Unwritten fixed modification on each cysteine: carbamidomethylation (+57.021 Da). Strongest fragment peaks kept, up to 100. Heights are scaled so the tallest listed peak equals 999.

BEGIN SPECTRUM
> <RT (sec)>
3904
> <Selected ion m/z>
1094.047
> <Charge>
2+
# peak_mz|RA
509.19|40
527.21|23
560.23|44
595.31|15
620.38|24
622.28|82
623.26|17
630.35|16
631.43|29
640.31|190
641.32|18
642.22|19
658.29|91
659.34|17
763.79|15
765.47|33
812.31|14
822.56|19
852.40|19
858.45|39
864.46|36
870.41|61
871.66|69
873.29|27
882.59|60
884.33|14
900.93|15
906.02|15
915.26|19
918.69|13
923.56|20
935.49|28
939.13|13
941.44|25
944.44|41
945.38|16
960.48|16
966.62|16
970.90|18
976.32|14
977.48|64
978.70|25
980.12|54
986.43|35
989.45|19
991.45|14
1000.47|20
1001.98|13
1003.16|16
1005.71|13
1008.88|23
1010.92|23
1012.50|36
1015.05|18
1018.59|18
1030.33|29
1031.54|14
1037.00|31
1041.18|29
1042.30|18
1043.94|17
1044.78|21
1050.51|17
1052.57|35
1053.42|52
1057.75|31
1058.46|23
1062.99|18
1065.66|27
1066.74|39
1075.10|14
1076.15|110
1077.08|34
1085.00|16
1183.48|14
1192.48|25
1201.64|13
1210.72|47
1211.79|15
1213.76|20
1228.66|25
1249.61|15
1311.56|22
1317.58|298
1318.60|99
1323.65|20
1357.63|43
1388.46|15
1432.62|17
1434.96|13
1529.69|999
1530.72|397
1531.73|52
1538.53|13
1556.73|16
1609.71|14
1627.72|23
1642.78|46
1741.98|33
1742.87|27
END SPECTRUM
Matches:
- ASEASPTSVEELQNLAGGADIK [90%]
Modified residues: none | Share of listed intensity explained: 7% | Cleavages seen: 7 of 21 | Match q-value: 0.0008 | Stretches of unproven order: S2-V9, E11-L12, N14-L15, G17-K22
Fragment ions: {"y6+": 560.23, "y7+": 631.43, "y9+": 858.45, "y10+": 986.43, "y12+": 1228.66, "y13+": 1357.63, "y21++": 1058.46, "y12-H2O+": 1210.72, "b13-H2O+": 1311.56, "y12-H2O+ 13C": 1211.79}

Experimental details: Proteolytic enzyme: trypsin. Note that fragmentation was by CID. Fragment m/z values are accurate only to about 0.5.